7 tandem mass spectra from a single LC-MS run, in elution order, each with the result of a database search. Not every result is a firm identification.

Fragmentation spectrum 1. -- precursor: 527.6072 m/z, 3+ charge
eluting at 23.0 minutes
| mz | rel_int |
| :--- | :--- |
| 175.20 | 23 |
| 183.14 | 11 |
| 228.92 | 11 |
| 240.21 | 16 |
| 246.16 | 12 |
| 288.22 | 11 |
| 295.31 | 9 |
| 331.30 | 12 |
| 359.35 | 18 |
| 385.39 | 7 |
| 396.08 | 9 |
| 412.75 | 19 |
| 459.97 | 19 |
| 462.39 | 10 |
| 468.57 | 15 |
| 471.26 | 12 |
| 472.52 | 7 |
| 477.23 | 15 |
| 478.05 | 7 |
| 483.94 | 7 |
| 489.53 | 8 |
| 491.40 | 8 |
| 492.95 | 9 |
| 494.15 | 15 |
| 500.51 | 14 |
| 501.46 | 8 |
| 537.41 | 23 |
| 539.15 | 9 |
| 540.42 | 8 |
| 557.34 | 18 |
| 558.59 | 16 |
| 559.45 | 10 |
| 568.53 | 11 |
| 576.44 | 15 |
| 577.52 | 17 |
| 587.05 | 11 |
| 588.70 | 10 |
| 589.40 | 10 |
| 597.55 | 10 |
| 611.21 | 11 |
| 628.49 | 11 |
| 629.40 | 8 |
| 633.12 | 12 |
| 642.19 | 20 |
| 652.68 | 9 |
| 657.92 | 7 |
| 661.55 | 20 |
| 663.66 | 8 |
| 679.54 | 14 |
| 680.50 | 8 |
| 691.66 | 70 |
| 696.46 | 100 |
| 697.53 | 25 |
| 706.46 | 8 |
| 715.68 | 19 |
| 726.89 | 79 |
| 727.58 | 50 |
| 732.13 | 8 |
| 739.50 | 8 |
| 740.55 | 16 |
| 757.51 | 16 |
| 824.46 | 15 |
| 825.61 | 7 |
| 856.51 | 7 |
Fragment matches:
175.20  y1
246.16  y2
359.35  y3
696.46  y5
824.46  y6
412.75  y6++
477.23  y7++
577.52  y9++
385.39  y9+++
691.66  y11++
726.89  y12++
557.34  b5
628.49  b6
757.51  b7
183.14  b2-NH3
540.42  b5-NH3
697.53  y5 M+1
825.61  y6 M+1
Top candidate: KAVEEAEKC[+71.0371]YLAR (moderate)

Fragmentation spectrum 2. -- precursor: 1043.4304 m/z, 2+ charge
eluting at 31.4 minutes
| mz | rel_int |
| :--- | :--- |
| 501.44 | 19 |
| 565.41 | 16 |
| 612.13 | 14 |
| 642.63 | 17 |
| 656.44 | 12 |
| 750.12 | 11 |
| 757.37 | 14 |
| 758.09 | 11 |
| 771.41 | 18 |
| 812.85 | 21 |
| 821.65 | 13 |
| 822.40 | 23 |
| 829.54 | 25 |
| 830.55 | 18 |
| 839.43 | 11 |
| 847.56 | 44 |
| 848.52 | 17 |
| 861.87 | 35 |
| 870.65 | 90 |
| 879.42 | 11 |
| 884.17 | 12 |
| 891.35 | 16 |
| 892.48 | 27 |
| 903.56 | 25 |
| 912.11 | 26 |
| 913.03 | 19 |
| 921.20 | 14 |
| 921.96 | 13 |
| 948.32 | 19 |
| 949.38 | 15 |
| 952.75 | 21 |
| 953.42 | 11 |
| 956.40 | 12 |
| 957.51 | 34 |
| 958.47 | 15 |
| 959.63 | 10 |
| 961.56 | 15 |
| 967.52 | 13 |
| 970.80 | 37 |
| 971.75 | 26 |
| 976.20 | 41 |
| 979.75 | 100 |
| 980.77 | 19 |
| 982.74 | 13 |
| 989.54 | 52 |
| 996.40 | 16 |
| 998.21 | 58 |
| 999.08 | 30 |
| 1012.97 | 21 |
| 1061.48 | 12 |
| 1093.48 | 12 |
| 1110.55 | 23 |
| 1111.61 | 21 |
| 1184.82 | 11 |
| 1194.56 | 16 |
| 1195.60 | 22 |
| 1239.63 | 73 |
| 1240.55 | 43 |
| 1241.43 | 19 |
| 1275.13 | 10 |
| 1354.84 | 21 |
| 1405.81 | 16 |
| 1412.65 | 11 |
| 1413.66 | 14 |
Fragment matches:
847.56  y7
565.41  b5
822.40  b7
1110.55  b9
1239.63  b10
829.54  y7-H2O
1093.48  b9-NH3
848.52  y7 M+1
1240.55  b10 M+1
Top candidate: VGQLEEQC[+57.0215]QEPC[+57.0215]QDTVK with a calcium ion in place of two protons (+37.947 Da); the site is not settled (low)

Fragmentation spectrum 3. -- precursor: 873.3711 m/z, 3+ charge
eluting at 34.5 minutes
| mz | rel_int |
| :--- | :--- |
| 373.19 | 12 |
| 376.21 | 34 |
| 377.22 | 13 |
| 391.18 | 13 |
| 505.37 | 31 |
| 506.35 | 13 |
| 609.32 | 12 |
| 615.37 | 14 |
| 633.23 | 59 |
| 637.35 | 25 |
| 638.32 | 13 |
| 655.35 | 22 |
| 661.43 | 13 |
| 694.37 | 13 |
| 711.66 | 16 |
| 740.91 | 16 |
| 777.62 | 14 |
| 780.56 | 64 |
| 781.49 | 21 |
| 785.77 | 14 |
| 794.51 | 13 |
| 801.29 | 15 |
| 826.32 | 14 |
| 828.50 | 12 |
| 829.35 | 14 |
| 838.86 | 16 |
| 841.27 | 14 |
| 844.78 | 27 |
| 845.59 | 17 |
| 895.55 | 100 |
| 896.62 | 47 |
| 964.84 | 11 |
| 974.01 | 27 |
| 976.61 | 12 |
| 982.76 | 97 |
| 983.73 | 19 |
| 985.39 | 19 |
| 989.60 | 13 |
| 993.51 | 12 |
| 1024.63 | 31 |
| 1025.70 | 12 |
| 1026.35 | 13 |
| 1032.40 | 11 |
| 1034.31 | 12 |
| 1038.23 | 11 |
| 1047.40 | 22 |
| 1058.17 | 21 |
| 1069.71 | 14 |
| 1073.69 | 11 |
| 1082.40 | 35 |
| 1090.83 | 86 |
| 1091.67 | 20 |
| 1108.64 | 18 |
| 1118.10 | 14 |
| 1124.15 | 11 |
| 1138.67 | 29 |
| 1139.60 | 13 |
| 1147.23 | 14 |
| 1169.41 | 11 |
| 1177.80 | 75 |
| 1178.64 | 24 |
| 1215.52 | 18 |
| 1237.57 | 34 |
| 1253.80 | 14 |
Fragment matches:
376.21  y3
505.37  y4
633.23  y5
780.56  y6
895.55  y7
1024.63  y8
1138.67  y9
1253.80  y10
982.76  y16++
1047.40  y17++
1090.83  y18++
1177.80  y19++
655.35  b5
1108.64  b9
1237.57  b10
740.91  b12++
993.51  b16++
615.37  y5-H2O
637.35  b5-H2O
506.35  y4 M+1
638.32  b5-H2O M+1
781.49  y6 M+1
896.62  y7 M+1
1025.70  y8 M+1
1139.60  y9 M+1
Top candidate: TYC[+71.0371]SEPEKVEQDNEDFQESNR (moderate)

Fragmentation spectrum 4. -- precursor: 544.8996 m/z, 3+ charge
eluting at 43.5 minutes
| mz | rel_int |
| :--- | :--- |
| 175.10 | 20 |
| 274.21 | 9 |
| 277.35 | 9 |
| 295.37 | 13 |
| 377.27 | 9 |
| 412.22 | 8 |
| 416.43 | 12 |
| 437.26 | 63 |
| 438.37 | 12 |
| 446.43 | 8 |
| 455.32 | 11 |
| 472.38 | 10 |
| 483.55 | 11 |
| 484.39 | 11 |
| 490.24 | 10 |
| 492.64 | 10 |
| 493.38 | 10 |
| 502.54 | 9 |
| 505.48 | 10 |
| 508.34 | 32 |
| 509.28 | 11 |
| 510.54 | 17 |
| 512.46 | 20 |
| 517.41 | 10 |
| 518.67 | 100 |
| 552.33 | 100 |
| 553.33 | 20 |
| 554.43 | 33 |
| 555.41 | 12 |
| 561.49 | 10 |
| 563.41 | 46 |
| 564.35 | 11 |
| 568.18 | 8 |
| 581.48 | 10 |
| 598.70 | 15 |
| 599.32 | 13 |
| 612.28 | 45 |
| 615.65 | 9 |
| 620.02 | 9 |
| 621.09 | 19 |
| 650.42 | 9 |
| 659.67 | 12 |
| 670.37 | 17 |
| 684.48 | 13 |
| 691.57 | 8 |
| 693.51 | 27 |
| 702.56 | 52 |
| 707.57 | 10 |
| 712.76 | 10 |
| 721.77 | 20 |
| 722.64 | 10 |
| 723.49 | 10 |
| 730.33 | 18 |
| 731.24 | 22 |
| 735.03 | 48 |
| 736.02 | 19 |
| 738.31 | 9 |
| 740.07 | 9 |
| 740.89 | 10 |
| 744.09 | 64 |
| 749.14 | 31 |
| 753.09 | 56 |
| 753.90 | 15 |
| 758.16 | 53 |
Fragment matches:
175.10  y1
274.21  y2
437.26  y3
552.33  y4
563.41  y9++
702.56  y11++
753.09  y12++
508.34  b4
598.70  b10++
490.24  b4-H2O
509.28  b4 M+1
553.33  y4 M+1
Top candidate: KTYDSYLGDDYVR, carrying a calcium ion in place of two protons (+37.947 Da) at an undetermined site (high)

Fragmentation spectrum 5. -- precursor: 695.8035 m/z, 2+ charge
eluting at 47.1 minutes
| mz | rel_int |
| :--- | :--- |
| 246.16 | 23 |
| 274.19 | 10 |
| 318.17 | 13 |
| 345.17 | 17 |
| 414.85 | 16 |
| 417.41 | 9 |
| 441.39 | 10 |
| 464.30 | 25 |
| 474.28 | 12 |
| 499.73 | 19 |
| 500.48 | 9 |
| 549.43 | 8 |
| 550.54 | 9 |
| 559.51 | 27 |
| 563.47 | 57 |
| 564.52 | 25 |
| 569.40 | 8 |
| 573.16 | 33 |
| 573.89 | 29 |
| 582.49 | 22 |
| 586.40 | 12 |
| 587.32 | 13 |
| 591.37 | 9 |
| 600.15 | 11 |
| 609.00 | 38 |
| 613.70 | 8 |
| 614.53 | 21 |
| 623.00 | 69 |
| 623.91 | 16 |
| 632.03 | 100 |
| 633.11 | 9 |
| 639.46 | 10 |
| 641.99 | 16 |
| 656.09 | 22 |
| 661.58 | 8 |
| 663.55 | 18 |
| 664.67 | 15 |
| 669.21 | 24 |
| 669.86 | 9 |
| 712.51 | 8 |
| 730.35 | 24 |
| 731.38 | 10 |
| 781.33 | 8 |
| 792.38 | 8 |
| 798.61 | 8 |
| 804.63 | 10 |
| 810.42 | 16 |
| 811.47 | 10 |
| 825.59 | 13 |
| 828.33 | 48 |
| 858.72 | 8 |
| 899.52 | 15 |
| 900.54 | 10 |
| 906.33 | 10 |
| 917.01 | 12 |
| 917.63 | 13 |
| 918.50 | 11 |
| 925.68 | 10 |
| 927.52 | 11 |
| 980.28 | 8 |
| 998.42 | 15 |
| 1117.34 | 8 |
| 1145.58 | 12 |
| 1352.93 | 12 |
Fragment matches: none made
Top candidate: no reliable match

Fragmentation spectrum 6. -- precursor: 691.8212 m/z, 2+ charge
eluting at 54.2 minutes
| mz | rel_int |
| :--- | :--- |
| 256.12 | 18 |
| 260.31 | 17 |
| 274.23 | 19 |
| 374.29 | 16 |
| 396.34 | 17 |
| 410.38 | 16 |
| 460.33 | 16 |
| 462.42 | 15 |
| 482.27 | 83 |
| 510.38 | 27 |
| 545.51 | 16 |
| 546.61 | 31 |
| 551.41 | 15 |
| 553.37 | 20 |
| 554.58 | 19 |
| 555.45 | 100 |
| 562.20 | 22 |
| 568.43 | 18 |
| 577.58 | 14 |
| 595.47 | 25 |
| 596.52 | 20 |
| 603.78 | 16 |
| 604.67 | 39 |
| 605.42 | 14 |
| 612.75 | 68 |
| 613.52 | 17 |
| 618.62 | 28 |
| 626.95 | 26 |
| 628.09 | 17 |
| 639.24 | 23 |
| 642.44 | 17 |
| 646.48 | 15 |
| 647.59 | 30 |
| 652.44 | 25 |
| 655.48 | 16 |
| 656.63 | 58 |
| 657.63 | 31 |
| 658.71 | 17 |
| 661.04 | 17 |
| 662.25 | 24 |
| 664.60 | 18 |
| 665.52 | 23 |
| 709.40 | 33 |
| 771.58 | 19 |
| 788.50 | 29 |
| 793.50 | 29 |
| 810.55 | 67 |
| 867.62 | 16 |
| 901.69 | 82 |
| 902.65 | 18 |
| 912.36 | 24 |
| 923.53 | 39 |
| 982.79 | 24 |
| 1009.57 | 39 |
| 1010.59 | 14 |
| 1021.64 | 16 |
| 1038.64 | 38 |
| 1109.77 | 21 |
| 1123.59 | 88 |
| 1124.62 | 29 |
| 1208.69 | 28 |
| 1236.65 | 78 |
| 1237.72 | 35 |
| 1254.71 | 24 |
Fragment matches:
260.31  y2
374.29  y3
788.50  y6
901.69  y7
1038.64  y8
1109.77  y9
555.45  y9++
656.63  y11++
274.23  b3
482.27  b5
595.47  b6
709.40  b7
1009.57  b9
1123.59  b10
1236.65  b11
1021.64  y8-NH3
256.12  b3-H2O
1208.69  a11
902.65  y7 M+1
1010.59  b9 M+1
1124.62  b10 M+1
1237.72  b11 M+1
Top candidate: ASDADLNWNNLK, carrying a sodium ion in place of a proton (+21.982 Da) at an undetermined site (high)

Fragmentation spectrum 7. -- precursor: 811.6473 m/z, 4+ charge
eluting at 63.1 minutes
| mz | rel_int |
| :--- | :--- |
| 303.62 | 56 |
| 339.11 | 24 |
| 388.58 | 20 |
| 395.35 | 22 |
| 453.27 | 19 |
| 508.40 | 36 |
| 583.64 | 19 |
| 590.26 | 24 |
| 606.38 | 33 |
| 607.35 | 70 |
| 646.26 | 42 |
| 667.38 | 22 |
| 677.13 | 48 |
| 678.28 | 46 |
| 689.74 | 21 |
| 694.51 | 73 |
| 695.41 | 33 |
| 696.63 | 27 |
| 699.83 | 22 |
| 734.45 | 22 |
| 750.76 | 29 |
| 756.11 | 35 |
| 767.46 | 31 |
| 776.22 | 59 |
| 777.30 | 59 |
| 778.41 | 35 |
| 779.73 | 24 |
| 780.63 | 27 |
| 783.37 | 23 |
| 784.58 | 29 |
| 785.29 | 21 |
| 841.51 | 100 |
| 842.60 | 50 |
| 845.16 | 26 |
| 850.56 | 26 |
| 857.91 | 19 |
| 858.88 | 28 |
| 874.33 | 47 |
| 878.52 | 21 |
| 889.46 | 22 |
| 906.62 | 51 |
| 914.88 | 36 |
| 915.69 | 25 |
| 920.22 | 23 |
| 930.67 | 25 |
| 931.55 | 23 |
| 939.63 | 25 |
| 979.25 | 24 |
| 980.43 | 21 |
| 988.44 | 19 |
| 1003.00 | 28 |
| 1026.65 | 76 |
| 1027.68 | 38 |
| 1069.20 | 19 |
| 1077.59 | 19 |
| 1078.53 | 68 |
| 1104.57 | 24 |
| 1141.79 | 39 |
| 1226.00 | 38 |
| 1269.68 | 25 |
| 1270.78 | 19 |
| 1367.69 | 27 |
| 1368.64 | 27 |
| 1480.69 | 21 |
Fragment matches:
395.35  y3
508.40  y4
694.51  y6
841.51  y7
1026.65  y9
1141.79  y10
1269.68  y11
930.67  y16++
1226.00  y21++
920.22  y24+++
1368.64  b24++
606.38  b5-H2O
1077.59  b10-H2O
1078.53  b10-NH3
1367.69  b12-NH3
1480.69  b13-NH3
667.38  a6
607.35  y5 or b5-NH3
874.33  y15++ or y23+++
979.25  b17-H2O++ or y17-H2O++
988.44  y17++ or b17++
842.60  y7 M+1
1027.68  y9 M+1
1270.78  y11 M+1
Top candidate: QQTEHAVEGDC[+71.0371]DIHVLKQDGQFSVLFTK (moderate)

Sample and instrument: Species of origin: Ovis aries. The sample: strain: Ile-de-France; material: granulosa cells from preovulatory follicles; fraction: gel band 1. Enzyme used for proteolysis: trypsin. The spectra were recorded on LTQ Orbitrap Velos. Fragment tolerance: 0.5 m/z.